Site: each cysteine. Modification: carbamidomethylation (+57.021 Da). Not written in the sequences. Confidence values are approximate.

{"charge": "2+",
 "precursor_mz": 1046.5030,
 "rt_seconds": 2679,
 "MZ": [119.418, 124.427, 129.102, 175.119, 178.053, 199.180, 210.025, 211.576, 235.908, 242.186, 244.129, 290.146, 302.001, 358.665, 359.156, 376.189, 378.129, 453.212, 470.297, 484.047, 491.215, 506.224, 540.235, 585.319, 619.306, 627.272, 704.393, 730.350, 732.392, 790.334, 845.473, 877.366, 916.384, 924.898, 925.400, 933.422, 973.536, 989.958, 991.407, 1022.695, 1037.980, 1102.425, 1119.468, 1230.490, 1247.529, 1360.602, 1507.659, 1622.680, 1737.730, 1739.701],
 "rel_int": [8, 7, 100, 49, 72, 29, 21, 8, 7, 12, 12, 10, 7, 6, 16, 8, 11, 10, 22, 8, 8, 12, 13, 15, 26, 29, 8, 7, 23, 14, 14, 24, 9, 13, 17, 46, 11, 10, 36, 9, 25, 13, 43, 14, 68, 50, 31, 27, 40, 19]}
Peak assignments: {"y1 +R": 175.119, "y2 +D": 290.146, "y3 +Y": 453.212, "y4 +S": 540.235, "y5 +S": 627.272, "y6 +Y": 790.334, "y7 +S": 877.366, "y8 +N": 991.407, "y9 +Q": 1119.468, "y10 +Q": 1247.529, "y11 +L": 1360.602, "y12 +F": 1507.659, "y13 +D": 1622.680, "y14 +D": 1737.730, "y15++ +K": 933.422, "y16++ +L": 989.958, "b4": 470.297, "b5 +D": 585.319, "b6 +F": 732.392, "b7 +L": 845.473, "b8 +Q": 973.536, "y9-NH3": 1102.425, "y10-NH3": 1230.490, "y15-NH3++": 924.898, "a2": 199.180, "a6": 704.393, "parent-NH3++": 1037.980, "internal-LK": 242.186, "internal-KD": 244.129, "internal-KDD": 359.156, "internal-DFL": 376.189, "internal-DDF": 378.129, "internal-DDFL": 491.215, "internal-KDDF": 506.224, "y15-NH3++ isotope": 925.400}
ID: LLKDDFLQQNSYSSYDR
Reliability: near certain
PTMs: none | Elemental formula: C92H138N24O32 | Theoretical neutral mass: 2090.9909 Da | Bond coverage: 16 of 16 | Stretches of unproven order: none

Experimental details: Digestion enzyme: trypsin. How were the spectra acquired? On Q Exactive, using HCD.